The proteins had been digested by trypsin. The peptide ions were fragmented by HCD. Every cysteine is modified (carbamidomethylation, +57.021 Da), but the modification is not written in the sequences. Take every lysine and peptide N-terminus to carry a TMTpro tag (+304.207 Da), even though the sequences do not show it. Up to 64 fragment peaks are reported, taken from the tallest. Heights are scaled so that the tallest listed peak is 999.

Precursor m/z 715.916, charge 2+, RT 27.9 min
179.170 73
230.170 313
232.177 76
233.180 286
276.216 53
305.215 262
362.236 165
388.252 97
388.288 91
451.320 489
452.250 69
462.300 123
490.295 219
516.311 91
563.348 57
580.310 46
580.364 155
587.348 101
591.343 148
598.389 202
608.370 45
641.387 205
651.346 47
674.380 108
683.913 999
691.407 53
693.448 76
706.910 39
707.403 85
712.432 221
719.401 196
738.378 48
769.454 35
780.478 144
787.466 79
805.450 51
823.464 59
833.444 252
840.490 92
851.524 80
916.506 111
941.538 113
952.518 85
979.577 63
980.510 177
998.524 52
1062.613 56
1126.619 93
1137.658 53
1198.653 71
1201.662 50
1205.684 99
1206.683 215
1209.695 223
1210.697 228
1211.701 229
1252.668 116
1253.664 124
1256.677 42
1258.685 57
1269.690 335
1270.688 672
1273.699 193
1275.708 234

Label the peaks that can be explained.
m/z 451.320: y1
m/z 305.215: whole tag
m/z 833.444: b5
m/z 712.432: y3
m/z 490.295: b2
m/z 598.389: y2
m/z 719.401: b4
m/z 980.510: b6
m/z 362.236: b1
m/z 591.343: b3
m/z 462.300: a2
m/z 941.538: y5
m/z 840.490: y4
m/z 952.518: a6
m/z 707.403: precursor-17^2+
m/z 823.464: y4-17
m/z 563.348: a3
m/z 691.407: a4
m/z 805.450: a5
m/z 706.910: precursor-18^2+

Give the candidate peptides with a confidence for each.
GQTQNFK
Confidence: high

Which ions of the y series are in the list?
y1, y2, y3, y4 and y5.

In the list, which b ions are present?
b1, b2, b3, b4, b5 and b6.

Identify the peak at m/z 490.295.
m/z 490.295 is assigned as b2, that is, the first 2 residues (GQ), charge 1+.

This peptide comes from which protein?
Cystine/glutamate transporter (SLC7A11, Q9UPY5, Homo sapiens), residues 216 to 222.